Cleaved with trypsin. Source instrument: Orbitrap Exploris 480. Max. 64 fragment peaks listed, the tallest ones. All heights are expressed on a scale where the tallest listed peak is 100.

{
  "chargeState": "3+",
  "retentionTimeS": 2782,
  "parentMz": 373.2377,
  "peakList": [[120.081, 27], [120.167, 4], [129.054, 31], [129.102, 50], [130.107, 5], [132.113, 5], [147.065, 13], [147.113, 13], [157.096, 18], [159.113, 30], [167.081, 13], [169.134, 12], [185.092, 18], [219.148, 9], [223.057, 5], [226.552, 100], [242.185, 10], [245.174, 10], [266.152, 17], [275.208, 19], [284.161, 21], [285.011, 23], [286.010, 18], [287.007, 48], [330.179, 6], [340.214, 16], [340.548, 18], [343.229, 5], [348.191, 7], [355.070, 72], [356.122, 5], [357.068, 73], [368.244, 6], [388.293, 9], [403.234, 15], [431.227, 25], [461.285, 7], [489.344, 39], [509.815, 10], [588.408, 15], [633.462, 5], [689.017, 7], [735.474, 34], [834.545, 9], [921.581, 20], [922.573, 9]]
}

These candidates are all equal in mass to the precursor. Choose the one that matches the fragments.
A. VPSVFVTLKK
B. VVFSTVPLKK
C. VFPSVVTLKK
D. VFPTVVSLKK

A

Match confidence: secure, 99%
Assignments: 120.081 (immonium F); 129.102 (y1-H2O); 130.107 (y1-H2O M+1); 147.113 (y1); 169.134 (a2); 245.174 (y4++); 266.152 (b3-H2O); 275.208 (y2); 284.161 (b3); 330.179 (internal-FVT-H2O); 340.214 (y9+++); 340.548 (y9+++ M+1); 348.191 (internal-FVT); 368.244 (y6++); 388.293 (y3); 431.227 (internal-PSVF); 461.285 (y8++); 489.344 (y4); 509.815 (y9++); 588.408 (y5); 735.474 (y6); 834.545 (y7); 921.581 (y8)